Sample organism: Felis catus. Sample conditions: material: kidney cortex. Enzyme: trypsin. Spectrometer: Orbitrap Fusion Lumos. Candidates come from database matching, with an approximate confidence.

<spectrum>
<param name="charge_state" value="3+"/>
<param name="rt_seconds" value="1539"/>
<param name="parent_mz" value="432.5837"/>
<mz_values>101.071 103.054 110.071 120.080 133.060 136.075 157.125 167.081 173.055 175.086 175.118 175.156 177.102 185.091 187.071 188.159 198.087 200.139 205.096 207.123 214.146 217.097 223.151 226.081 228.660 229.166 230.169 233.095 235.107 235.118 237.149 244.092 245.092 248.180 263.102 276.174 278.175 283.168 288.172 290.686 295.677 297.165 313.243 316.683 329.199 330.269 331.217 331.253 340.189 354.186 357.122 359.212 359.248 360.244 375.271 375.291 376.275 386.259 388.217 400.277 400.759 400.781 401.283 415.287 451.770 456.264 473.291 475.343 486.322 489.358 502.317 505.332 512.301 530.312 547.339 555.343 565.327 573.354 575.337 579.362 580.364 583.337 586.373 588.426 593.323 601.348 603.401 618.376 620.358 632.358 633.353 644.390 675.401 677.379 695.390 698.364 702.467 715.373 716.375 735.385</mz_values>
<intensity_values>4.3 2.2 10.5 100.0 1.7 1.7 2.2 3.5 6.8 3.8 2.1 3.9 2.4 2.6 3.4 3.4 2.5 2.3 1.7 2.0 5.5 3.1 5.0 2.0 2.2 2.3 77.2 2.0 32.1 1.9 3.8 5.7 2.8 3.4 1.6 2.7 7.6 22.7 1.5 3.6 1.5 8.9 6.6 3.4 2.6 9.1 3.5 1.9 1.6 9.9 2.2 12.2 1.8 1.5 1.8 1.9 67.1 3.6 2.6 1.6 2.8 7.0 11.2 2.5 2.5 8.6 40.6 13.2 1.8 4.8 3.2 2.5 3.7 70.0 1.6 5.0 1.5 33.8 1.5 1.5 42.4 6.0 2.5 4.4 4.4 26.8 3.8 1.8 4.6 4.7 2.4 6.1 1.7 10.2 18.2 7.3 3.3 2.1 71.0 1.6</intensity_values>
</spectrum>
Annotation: immonium F 120.080, int(DG) 173.055, int(FG-CO) 177.102, int(AD) 187.071, int(FG) 205.096, tag ion 230.169, int(DF-CO) 235.107, b2²⁺ 237.149, int(DGA) 244.092, int(DF) 263.102, y3²⁺ 290.686, a1 330.269, y1-NH3 359.248, y1 376.275, y2-H2O 415.287, b2-NH3 456.264, b2 473.291, a3 502.317, b3-H2O 512.301, b3 530.312, a4 573.354, y3 580.364, b4-H2O 583.337, b4 601.348, y4-H2O 677.379, y4 695.390, b5-H2O 698.364, b5 716.375
Ranking: {"K(tmt)DGADFGK(tmt)": "about even, 55%", "something else": "about even, 45%"}
Measured neutral mass: 1294.729 Da